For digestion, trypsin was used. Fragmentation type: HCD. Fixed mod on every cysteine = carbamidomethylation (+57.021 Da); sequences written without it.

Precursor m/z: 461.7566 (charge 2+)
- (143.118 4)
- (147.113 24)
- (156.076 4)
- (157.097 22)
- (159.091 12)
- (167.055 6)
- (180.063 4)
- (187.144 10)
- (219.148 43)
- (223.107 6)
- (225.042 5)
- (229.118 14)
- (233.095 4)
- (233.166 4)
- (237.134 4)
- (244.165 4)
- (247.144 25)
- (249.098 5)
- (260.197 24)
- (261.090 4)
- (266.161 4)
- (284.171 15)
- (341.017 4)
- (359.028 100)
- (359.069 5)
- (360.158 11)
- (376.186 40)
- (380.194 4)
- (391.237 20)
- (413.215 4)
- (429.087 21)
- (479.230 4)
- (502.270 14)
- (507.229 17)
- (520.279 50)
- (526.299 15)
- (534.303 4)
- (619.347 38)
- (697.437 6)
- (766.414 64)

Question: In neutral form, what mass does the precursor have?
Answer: 921.499 Da, which is the difference m/z − 1.00728 multiplied by 2.

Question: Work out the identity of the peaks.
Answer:
ion	m/z
y1	147.113
y2	260.197
y3	391.237
y4	520.279
y5	619.347
y6	766.414
b2	157.097
y4-H2O	502.270
internal VEM	360.158
internal FVE	376.186
internal FVEM	507.229

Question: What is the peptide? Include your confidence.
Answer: GVFVEMLK
ID confidence: confident
Alternatives: none close

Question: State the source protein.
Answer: NAD dependent epimerase/dehydratase family protein (LMANV2_660022, A0AAQ1P3P7, Leptospira interrogans), residues 257 to 264; the same sequence is also encoded elsewhere (other genes: 2).

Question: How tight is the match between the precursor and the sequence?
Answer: The error is -0.8 ppm, given a calculated m/z of 461.7570.

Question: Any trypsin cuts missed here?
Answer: Zero missed sites.